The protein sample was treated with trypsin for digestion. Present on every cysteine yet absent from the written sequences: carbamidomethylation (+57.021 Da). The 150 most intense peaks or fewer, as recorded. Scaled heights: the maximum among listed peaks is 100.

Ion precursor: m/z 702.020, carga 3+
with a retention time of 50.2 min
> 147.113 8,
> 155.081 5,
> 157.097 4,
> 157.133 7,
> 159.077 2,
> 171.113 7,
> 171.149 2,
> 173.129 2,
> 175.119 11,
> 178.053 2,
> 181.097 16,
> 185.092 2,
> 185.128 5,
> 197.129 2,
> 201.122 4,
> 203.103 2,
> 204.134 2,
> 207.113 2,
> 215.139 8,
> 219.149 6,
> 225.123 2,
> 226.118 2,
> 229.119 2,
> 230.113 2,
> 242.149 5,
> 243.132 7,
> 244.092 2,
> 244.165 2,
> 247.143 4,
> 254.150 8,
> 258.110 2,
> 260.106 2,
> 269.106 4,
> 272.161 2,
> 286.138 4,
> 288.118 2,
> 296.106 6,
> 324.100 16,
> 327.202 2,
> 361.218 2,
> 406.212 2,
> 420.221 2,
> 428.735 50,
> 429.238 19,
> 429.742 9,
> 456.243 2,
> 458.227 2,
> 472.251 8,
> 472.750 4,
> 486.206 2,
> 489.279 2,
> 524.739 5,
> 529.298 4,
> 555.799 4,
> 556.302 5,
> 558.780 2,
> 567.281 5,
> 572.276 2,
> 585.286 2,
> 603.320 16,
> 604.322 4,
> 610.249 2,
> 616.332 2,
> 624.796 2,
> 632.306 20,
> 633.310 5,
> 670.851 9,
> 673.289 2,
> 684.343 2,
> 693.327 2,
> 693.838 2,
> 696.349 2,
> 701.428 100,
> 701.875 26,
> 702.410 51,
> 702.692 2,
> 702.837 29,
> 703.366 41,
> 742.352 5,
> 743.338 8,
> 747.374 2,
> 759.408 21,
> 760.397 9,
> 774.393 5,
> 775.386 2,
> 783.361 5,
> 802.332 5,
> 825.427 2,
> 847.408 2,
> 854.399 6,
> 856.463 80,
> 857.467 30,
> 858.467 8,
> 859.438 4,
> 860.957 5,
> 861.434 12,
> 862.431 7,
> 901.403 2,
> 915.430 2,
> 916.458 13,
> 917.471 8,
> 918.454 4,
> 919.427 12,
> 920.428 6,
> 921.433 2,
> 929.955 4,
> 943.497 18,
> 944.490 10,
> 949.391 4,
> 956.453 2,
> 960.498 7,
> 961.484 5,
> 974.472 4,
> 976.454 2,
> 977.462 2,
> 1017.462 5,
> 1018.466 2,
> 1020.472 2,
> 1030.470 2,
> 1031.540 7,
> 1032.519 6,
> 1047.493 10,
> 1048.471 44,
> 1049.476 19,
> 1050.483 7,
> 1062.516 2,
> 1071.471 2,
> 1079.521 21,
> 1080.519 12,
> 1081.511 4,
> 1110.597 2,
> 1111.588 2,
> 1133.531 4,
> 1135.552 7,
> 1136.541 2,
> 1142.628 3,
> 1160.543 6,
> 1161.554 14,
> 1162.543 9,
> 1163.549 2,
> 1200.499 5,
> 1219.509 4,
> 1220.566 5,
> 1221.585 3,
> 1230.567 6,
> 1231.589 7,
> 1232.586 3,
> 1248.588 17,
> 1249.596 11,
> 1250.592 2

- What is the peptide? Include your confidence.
  VFTRENGDELSPGVNQSVR
Certainty: 99%

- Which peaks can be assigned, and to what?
  internal PG at 155.081, internal GV at 157.097, internal LS-CO at 173.129, y1 at 175.119, internal SP at 185.092, internal LS at 201.122, internal EL-CO at 215.139, a2 at 219.149, internal EL-H2O at 225.123, internal EL at 243.132, internal EN at 244.092, b2 at 247.143, internal PGV at 254.150, y3 at 361.218, y8-NH3(2+) at 420.221, y8(2+) at 428.735, y8(2+)+i at 429.238, y8(2+)+2i at 429.742, y9(2+) at 472.251, y9(2+)+i at 472.750, y4 at 489.279, b9(2+) at 524.739, b10-H2O(2+) at 572.276, y5 at 603.320, y5+i at 604.322, b11(2+) at 624.796, b13-NH3(2+) at 693.327, parent-NH3(3+) at 696.349, b6 at 747.374, y7 at 759.408, y8 at 856.463, y8+i at 857.467, y8+2i at 858.467, b8 at 919.427, b8+i at 920.428, b8+2i at 921.433, y9 at 943.497, b18-H2O(2+) at 956.453, a9 at 1020.472, b9-H2O at 1030.470, b9 at 1048.471, b9+i at 1049.476, b9+2i at 1050.483, b10 at 1161.554, b11-H2O at 1230.567, b11 at 1248.588, b11+i at 1249.596, b11+2i at 1250.592

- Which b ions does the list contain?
  b2, b6, b8, b9, b10 and b11.